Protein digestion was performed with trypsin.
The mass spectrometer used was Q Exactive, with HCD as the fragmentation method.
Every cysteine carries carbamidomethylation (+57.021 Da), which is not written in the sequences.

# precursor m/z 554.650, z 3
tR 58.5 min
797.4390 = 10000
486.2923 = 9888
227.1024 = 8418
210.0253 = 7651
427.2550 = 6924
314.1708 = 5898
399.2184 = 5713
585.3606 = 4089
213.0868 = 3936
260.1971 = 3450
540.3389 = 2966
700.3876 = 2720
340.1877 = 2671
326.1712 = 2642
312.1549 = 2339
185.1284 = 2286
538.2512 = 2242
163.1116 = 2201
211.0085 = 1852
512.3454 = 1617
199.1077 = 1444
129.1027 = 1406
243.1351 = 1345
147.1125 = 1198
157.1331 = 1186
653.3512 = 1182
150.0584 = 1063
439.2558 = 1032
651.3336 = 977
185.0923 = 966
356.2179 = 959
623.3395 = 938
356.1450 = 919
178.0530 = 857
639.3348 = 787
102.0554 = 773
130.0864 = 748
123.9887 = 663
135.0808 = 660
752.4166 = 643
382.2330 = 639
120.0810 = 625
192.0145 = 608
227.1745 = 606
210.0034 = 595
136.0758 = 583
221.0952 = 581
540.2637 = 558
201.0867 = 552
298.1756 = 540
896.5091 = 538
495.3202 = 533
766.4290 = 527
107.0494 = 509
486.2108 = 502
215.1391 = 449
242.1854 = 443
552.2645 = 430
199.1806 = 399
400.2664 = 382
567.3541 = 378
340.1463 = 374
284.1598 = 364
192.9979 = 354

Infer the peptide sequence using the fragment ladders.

Precursor: m/z 554.650; charge: 3+; neutral mass: 1660.928 Da.

Reading the y ions from the C-terminus, with water plus a proton (19.018) as the start:
y1 147.1125: +128.0947 = K
y2 260.1971: +113.0846 = L/I
y4 486.2923: +226.0952 = perhaps E + P (order unknown)
y5 585.3606: +99.0683 = V
y6 700.3876: +115.0270 = D
y7 797.4390: +97.0514 = P
y8 896.5091: +99.0701 = V
From the final y ion to the whole peptide (MH+): 765.43 = a stretch of undetermined residues

The b series is read from the N-terminus and starts from a proton (1.007):
b2 185.1284: +184.1211 = perhaps A + L/I (order unknown)
b3 314.1708: +129.0424 = E
b4 427.2550: +113.0842 = L/I
b5 540.3389: +113.0839 = L/I
b7 766.4290: +226.0901 = perhaps E + P (order unknown)

These steps get as far as {184.1211}ELL{226.0901}VPDV{226.0952}LK, leaving the gaps open. Leu and Ile weigh the same, so both are written L.

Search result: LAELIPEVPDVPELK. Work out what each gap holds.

LA weighs 184.121, for the gap of 184.1211.
PE weighs 226.095, for the gap of 226.0901.
PE weighs 226.095, for the gap of 226.0952.
Calculated mass 1660.929 Da; observed 1660.928 Da.

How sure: confident, 99%
Identified fragments: {"102.0554": "imm. E", "129.1027": "y1-H2O", "130.0864": "y1-NH3", "147.1125": "y1", "157.1331": "a2", "185.0923": "PD-CO internal", "185.1284": "b2", "199.1077": "PE-CO internal", "199.1806": "LI-CO internal", "201.0867": "AE internal", "213.0868": "PD internal", "215.1391": "EL-CO internal", "227.1024": "PE internal", "227.1745": "LI internal", "242.1854": "y2-H2O", "243.1351": "EL internal", "260.1971": "y2", "312.1549": "VPD internal", "314.1708": "b3", "326.1712": "PEV internal", "340.1877": "IPE internal", "356.2179": "ELI internal", "427.2550": "b4", "439.2558": "IPEV internal", "486.2923": "y4", "512.3454": "a5", "538.2512": "PEVPD internal", "540.3389": "b5", "567.3541": "y5-H2O", "585.3606": "y5", "651.3336": "PDVPEL internal", "700.3876": "y6", "766.4290": "b7", "797.4390": "y7", "896.5091": "y8"}